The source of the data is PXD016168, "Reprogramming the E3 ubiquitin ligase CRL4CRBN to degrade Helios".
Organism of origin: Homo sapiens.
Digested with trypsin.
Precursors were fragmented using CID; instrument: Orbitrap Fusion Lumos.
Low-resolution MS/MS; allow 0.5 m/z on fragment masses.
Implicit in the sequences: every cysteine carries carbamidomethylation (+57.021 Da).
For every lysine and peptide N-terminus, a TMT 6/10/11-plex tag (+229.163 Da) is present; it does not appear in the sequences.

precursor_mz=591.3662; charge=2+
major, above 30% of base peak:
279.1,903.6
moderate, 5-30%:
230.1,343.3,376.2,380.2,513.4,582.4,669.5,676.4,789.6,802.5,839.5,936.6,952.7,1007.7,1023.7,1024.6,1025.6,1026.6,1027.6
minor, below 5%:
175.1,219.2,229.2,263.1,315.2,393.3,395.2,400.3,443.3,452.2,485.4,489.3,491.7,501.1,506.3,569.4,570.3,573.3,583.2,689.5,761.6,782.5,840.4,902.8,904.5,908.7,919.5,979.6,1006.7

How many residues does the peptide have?
The peptide is 8 residues long.

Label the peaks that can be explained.
  175.1 y1 +R
  393.3 y3 +FA
  669.5 y5 +YI
  782.5 y6 +L
  839.5 y7 +G
  343.3 b1 +L
  400.3 b2 +G
  513.4 b3 +L
  676.4 b4 +Y
  789.6 b5 +I
  936.6 b6 +F
  1007.7 b7 +A
  229.2 y2-NH3
  376.2 y3-NH3
  315.2 a1
  485.4 a3
  761.6 a5
  582.4 parent-H2O 2+
  840.4 y7 isotope

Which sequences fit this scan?
LGLYIFAR (secure)

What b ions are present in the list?
b1, b2, b3, b4, b5, b6 and b7.

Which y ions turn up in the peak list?
y1, y3, y5, y6 and y7.

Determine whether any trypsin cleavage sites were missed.
No site was missed.